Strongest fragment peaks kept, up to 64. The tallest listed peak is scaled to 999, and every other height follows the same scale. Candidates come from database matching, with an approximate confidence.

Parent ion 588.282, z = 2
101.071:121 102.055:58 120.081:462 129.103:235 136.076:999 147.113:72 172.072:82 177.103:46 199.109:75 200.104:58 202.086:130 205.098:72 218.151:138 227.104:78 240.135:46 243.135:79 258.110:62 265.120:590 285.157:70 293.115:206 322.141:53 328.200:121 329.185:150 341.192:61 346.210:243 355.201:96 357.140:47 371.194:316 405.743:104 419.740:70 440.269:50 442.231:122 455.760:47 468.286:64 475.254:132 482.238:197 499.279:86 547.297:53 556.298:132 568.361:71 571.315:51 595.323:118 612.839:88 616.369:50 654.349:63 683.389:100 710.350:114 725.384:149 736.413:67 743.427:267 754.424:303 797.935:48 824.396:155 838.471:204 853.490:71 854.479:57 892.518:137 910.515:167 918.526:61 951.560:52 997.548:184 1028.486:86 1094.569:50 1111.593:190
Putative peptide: FGFNDIYSGR (confident)
PTMs: none; Intensity explained: 26%; Bond coverage: 6 of 9; Taxon: Acididesulfobacillus acetoxydans; Neutral mass: 1174.549 Da; Order not fixed by the main ion series: Y7-R10
Assigned peaks:
| m/z | ion |
|---|---|
| 120.081 | F immonium |
| 136.076 | Y immonium |
| 177.103 | a2 |
| 205.098 | b2 |
| 482.238 | y4 |
| 595.323 | y5 |
| 710.350 | y6 |
| 824.396 | y7 |
| 1028.486 | y9 |

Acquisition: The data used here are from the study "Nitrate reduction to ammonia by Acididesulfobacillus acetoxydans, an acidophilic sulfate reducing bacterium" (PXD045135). The sample analysed here came from Acididesulfobacillus acetoxydans. Recorded for this sample: strain: DSM 29876; material: cells; medium: anoxic basal medium with glycerol and yeast extract; time: mid-exponential phase; treatment: nitrate as electron acceptor (20 mM nitrate). Cleavage enzyme: trypsin. The measurements used Orbitrap Exploris 480 as the mass spectrometer and HCD for fragmentation.